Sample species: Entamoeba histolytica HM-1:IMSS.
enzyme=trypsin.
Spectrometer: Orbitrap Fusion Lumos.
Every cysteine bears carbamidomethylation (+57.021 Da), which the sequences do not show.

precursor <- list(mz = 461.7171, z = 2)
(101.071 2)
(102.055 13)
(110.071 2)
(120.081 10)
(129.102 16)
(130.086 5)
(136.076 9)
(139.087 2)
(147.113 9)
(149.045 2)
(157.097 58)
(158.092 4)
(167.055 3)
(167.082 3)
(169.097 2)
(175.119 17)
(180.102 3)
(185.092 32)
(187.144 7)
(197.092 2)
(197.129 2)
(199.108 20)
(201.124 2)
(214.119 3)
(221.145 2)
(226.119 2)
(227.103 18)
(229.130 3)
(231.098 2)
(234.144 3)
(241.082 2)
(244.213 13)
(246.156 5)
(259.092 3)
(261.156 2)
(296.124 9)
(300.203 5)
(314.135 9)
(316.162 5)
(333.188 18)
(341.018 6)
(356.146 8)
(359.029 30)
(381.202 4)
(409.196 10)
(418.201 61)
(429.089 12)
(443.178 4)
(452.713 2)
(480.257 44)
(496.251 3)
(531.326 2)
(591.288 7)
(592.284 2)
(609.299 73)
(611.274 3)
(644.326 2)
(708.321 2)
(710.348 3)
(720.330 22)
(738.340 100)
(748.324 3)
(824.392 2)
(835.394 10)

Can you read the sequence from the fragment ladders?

Given a precursor m/z of 461.7171 and a charge of 2+, the neutral mass equals 921.420 Da.

y ions read from the C-terminal end; the starting point is water plus a proton (19.018):
y1 175.119: +156.101 = R
y2 246.156: +71.037 = A
y3 333.188: +87.032 = S
y4 480.257: +147.069 = F
y5 609.299: +129.042 = E
y6 738.340: +129.041 = E
y7 835.394: +97.054 = P
Intact peptide (MH+) less the final y ion: 87.03 = S

b-ion ladder, read starting at the N-terminus, from a single proton (1.007):
b2 185.092: +184.085 = a gap, perhaps P + S
b3 314.135: +129.043 = E
b4 443.178: +129.043 = E

Record: peptide SPEEFSAR, matched; mass 921.419 Da, calculated.

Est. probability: 0.99
Labelled peaks:
y6+: 738.340
y5+: 609.299
y7++: 418.201
a2+: 157.097
y4+: 480.257
b2+: 185.092
y6-H2O+: 720.330
int(PE-CO): 199.108
y3+: 333.188
int(PE): 227.103
y1+: 175.119
imm E: 102.055
y7-H2O++: 409.196
y7+: 835.394
imm F: 120.081
b3+: 314.135
b3-H2O+: 296.124
int(PEE): 356.146
y5-H2O+: 591.288
y3-NH3+: 316.162
y2+: 246.156
y1-NH3+: 158.092
b4+: 443.178
b2-H2O+: 167.082
y2-NH3+: 229.130
int(EE): 259.092
precursor-H2O++: 452.713
int(EE-CO): 231.098
int(EE-H2O): 241.082